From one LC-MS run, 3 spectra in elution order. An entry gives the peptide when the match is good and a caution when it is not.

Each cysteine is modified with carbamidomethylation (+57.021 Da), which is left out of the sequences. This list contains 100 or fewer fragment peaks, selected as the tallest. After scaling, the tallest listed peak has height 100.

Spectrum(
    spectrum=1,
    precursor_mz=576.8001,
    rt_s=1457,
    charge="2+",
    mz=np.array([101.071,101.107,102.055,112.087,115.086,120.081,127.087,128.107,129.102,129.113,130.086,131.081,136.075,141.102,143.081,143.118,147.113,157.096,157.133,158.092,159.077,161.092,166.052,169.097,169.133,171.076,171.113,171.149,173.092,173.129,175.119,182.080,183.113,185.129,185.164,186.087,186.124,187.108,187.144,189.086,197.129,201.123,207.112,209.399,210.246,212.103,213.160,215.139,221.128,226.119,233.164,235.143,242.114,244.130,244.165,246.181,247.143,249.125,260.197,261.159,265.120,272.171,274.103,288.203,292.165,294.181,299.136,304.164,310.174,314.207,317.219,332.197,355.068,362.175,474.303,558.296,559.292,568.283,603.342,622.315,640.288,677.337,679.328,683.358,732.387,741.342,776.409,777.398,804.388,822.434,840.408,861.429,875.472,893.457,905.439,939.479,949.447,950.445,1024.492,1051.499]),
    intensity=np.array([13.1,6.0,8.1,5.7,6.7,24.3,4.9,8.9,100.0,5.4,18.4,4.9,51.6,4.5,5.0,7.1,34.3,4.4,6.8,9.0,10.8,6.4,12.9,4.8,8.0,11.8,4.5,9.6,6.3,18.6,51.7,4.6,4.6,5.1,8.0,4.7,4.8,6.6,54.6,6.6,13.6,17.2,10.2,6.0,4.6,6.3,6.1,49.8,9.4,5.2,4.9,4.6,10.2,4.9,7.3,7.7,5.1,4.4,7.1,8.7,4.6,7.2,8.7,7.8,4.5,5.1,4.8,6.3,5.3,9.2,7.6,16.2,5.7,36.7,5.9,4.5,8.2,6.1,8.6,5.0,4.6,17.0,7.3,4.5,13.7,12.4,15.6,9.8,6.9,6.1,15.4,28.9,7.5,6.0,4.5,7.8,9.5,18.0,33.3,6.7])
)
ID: KYEEEVSLR (prob. 0.98)
Modifications: none; Molecular formula: C50H81N13O18; Theoretical neutral mass: 1151.5823 Da; Neutral mass: 1151.586 Da
Interpreted peaks:
  101.107 a1
  102.055 Imm-E
  112.087 Imm-R-NH3
  129.113 Imm-R
  136.075 Imm-Y
  158.092 y1-NH3
  175.119 y1
  288.203 y2
  292.165 b2
  474.303 y4
  568.283 precursor-NH3^2
  603.342 y5
  732.387 y6
  861.429 y7
  1024.492 y8

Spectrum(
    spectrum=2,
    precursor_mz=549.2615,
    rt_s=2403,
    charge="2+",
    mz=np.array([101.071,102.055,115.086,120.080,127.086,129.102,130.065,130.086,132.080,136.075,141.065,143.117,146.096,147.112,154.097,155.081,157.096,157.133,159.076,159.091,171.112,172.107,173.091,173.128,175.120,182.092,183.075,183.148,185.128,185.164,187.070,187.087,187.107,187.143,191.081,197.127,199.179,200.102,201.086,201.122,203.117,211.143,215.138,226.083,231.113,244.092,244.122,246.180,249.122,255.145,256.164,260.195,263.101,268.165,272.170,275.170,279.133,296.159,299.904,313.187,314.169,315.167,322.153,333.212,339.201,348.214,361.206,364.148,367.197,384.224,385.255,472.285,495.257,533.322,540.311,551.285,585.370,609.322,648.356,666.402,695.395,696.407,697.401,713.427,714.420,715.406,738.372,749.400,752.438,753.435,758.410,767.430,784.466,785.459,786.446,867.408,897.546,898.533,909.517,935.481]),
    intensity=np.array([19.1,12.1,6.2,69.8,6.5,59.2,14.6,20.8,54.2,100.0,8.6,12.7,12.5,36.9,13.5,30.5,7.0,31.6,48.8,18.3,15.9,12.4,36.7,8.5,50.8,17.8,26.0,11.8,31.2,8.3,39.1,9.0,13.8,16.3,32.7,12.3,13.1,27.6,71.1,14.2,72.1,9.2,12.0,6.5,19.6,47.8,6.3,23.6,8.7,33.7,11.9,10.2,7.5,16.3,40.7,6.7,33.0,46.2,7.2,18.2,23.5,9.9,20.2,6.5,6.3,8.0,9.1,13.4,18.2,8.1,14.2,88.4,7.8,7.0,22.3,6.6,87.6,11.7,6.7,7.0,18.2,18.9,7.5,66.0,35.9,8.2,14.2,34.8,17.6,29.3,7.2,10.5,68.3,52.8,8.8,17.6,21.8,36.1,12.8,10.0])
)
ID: unassigned
Neutral mass: 1096.508 Da

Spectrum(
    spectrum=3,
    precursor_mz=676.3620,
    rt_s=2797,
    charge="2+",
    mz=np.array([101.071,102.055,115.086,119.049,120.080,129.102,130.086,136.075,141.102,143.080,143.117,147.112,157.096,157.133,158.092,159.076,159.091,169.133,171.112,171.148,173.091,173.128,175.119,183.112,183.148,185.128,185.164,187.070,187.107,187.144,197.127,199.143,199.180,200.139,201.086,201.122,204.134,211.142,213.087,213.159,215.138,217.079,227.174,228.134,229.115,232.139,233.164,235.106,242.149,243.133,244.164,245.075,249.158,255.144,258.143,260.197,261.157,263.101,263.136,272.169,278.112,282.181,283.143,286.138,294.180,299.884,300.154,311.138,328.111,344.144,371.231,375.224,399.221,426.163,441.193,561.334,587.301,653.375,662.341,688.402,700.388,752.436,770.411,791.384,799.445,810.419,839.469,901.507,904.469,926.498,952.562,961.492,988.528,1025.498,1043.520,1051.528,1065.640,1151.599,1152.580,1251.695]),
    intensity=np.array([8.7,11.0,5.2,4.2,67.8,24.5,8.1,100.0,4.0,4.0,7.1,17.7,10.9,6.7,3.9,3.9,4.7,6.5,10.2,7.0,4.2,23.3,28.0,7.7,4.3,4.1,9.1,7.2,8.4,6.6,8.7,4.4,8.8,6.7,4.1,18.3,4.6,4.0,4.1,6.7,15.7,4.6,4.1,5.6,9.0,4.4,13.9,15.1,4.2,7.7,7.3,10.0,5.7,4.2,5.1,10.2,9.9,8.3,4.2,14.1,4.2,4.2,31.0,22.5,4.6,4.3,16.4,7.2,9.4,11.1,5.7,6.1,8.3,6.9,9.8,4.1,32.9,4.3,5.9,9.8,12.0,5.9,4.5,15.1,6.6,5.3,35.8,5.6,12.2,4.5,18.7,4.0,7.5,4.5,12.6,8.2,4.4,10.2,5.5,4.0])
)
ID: TVYSNVTELIGR (prob. 0.80)
Neutral mass: 1350.709 Da
Interpreted peaks:
  102.055 Imm-E
  136.075 Imm-Y
  158.092 y1-NH3
  173.128 a2
  175.119 y1
  183.112 b2-H2O
  201.122 b2
  232.139 y2
  688.402 y6
  901.507 y8
  988.528 y9
  1151.599 y10

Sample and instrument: Experimental condition: organism: Homo sapiens; material: dental calculus; extract: EDTA demineralization, FASP tryptic digest. For digestion, trypsin was used. Instrument = Q Exactive HF.